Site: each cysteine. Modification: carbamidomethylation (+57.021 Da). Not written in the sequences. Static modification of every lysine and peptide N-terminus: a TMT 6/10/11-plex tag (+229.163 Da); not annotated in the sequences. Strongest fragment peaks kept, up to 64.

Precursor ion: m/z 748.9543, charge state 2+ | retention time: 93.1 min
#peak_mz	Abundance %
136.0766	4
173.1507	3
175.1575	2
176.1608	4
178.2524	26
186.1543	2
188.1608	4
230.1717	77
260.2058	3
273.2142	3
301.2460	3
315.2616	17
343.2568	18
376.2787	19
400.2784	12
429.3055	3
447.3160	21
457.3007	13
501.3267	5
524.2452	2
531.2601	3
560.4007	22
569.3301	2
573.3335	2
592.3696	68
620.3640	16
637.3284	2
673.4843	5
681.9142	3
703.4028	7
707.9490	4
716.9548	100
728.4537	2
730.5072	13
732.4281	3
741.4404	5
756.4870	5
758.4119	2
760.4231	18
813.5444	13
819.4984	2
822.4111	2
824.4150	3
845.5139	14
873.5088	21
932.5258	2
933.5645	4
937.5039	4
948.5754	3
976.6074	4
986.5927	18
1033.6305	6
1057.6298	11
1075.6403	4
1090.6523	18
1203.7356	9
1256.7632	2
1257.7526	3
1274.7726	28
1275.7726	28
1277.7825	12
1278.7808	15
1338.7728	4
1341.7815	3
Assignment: LGGYM[Oxidation]GILAK (0.99)
Theoretical neutral mass: 1495.8838 Da
Precursor error: +6.8 ppm
Share of listed intensity explained: 70%
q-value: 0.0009
Precursor neutral mass: 1495.894 Da
Ion assignments:
m/z 136.0766: imm. Y
m/z 230.1717: whole tag
m/z 315.2616: a1
m/z 343.2568: b1
m/z 376.2787: y1
m/z 400.2784: b2
m/z 429.3055: a3
m/z 447.3160: y2
m/z 457.3007: b3
m/z 560.4007: y3
m/z 592.3696: a4
m/z 620.3640: b4
m/z 673.4843: y4
m/z 703.4028: b5-64
m/z 716.9548: precursor-64^2+
m/z 730.5072: y5
m/z 760.4231: b6-64
m/z 813.5444: y6-64
m/z 824.4150: b6
m/z 873.5088: b7-64
m/z 937.5039: b7
m/z 976.6074: y7-64
m/z 986.5927: b8-64
m/z 1033.6305: y8-64
m/z 1057.6298: b9-64
m/z 1090.6523: y9-64

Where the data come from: Species sampled: Desulfitobacterium hafniense DCB-2. Recorded for this sample: strain: DCB-2; material: cells; extract: OFF-Gel peptide fraction; fraction: 12. The peptides come from proteins digested with trypsin. The instrument was Orbitrap Fusion Lumos, and the fragmentation method was HCD.